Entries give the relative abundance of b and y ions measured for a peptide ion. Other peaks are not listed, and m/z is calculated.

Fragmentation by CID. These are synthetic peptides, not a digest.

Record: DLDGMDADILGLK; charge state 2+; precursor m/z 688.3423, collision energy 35
229.12	9	b2
260.20	2	y2
317.22	18	y3
344.15	11	b3
365.23	1	y7^2
401.17	8	b4
430.30	14	y4
488.26	2	y9^2
516.77	1	y10^2
532.21	27	b5
543.39	8	y5
574.29	15	y11^2
630.83	3	y12^2
647.23	14	b6
658.41	24	y6
718.27	10	b7
729.45	27	y7
833.30	5	b8
844.48	100	y8
946.38	8	b9
975.52	15	y9
1032.54	36	y10
1059.47	16	b10
1116.49	3	b11
1147.57	44	y11
1229.57	11	b12
1260.65	1	y12

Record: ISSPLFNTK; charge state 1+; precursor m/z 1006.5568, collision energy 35
288.16	1	b3
362.20	13	y3
385.21	2	b4
498.29	2	b5
509.27	26	y4
622.36	3	y5
645.36	4	b6
719.41	100	y6
759.40	6	b7
806.44	43	y7
860.45	9	b8
893.47	9	y8

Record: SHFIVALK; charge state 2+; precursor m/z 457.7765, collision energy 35
147.11	4	y1
225.10	52	b2
243.13	1	b4^2
260.20	3	y2
328.18	1	b6^2
331.23	3	y3
372.17	16	b3
384.72	1	b7^2
414.26	18	y7^2
430.30	5	y4
485.25	3	b4
543.39	19	y5
584.32	3	b5
655.36	9	b6
690.45	100	y6
768.44	10	b7
827.51	1	y7

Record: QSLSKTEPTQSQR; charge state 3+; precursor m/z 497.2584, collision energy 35
152.09	1	y2^2
175.12	2	y1
216.10	4	b2
259.64	3	y4^2
272.66	1	b5^2
303.18	3	y2
310.16	3	y5^2
323.18	1	b6^2
329.18	2	b3
358.69	100	y6^2
387.70	3	b7^2
390.21	25	y3
416.21	1	b4
423.21	1	y7^2
436.23	1	b8^2
473.73	11	y8^2
518.27	34	y4
537.78	9	y9^2
544.31	1	b5
550.78	1	b10^2
581.30	21	y10^2
594.30	1	b11^2
619.32	13	y5
637.84	36	y11^2
645.36	1	b6
658.33	2	b12^2
681.35	9	y12^2
716.37	64	y6
774.40	2	b7
845.41	3	y7
871.45	1	b8
946.46	2	y8
972.50	1	b9
1074.55	1	y9
1100.56	1	b10
1161.59	1	y10
1187.59	1	b11

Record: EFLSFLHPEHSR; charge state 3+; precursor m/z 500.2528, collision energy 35
175.12	1	y1
200.11	1	y3^2
262.15	1	y2
277.12	1	b2
313.16	3	y5^2
381.69	9	y6^2
390.20	1	b3
399.21	1	y3
437.73	1	b7^2
438.23	41	y7^2
477.23	1	b4
486.25	1	b8^2
511.76	77	y8^2
528.25	1	y4
555.28	100	y9^2
611.82	11	y10^2
619.30	1	b10^2
624.30	1	b5
625.31	2	y5
662.82	1	b11^2
737.39	1	b6
762.36	1	y6
874.45	1	b7
875.45	1	y7